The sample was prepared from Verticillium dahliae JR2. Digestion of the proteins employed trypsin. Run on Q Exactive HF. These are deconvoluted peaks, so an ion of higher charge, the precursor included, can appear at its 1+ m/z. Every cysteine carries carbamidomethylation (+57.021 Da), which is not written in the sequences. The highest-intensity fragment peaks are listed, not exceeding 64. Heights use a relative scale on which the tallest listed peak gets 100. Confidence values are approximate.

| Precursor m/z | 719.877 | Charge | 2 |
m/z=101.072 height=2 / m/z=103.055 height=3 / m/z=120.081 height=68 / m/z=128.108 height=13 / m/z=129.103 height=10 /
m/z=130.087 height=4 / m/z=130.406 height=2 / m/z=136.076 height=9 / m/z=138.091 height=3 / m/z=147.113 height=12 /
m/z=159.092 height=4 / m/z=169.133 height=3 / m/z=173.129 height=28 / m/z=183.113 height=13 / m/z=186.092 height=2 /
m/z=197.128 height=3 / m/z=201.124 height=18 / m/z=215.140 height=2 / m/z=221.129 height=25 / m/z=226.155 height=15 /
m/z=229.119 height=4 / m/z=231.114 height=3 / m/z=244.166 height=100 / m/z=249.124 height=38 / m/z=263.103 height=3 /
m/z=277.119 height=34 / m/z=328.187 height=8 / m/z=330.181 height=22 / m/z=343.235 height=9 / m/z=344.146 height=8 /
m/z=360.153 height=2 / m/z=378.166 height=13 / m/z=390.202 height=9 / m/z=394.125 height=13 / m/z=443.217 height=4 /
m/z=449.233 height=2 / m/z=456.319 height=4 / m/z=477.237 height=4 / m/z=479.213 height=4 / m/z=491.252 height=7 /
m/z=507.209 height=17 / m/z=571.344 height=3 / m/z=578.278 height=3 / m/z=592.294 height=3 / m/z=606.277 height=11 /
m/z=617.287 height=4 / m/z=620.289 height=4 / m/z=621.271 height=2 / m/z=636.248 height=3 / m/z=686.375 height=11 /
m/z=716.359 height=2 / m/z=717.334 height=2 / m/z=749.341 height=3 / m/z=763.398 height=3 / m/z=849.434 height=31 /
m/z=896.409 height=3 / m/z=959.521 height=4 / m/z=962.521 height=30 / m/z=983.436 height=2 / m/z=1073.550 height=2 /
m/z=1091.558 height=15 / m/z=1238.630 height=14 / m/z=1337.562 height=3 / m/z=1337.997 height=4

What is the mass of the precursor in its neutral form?
Using (m/z − 1.00728) × 2, the mass is 1437.739 Da.

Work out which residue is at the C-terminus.
Lysine, K.

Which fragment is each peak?
| m/z | ion |
|---|---|
| 244.166 | y2 |
| 120.081 | imm. F |
| 249.124 | internal TF |
| 277.119 | internal FE |
| 849.434 | y7 |
| 962.521 | y8 |
| 173.129 | a2 |
| 221.129 | internal TF-CO |
| 330.181 | b3-H2O |
| 201.124 | b2 |
| 507.209 | internal LYDD |
| 226.155 | y2-H2O |
| 1091.558 | y9 |
| 1238.630 | y10 |
| 183.113 | b2-H2O |
| 378.166 | internal TFE |
| 394.125 | internal YDD |
| 147.113 | y1 |
| 686.375 | y6 |
| 129.103 | y1-H2O |
| 343.235 | y3 |
| 136.076 | imm. Y |
| 390.202 | internal FEL |
| 328.187 | internal DLV |
| 344.146 | internal DDL |
| 491.252 | internal TFEL |
| 229.119 | internal DL |
| 477.237 | b4 |
| 456.319 | y4 |
| 130.087 | y1-NH3 |
| 443.217 | internal DDLV |
| 571.344 | y5 |
| 231.114 | internal TF-H2O |
| 197.128 | internal VP |
| 169.133 | internal VP-CO |
| 983.436 | b8 |
| 1073.550 | y9-H2O |
| 360.153 | internal TFE-H2O |

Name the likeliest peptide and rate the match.
VTFELYDDLVPK (very high)

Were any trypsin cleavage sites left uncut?
The peptide contains none.

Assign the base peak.
Peak at m/z 244.166, assigned y2: the last 2 residues (PK), charge 1+.